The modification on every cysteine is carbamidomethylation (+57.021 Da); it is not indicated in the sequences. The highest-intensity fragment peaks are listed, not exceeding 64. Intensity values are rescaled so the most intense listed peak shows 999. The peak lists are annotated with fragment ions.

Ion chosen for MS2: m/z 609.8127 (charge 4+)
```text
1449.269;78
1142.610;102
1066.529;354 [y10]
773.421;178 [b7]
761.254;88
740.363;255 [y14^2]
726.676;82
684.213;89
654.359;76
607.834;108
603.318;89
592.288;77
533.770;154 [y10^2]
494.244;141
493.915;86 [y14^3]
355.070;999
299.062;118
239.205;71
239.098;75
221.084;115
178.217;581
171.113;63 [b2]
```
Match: GLGK[GG]GFVPSPTSQPGGHESLVDR 60%

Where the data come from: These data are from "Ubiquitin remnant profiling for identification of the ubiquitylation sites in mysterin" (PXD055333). Organism: Homo sapiens. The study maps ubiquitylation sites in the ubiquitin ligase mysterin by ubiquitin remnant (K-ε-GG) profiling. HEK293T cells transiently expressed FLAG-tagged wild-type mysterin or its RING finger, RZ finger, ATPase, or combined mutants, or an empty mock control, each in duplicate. The sample: strain: HEK293T; material: cells; genotype: mysterin RING finger and RZ finger mutant (H4014N/H4509A) overexpression; extract: K-ε-GG ubiquitin remnant peptide enrichment. For digestion, trypsin was used. The fragmentation method was HCD, and the measurements were made on Orbitrap Fusion Lumos.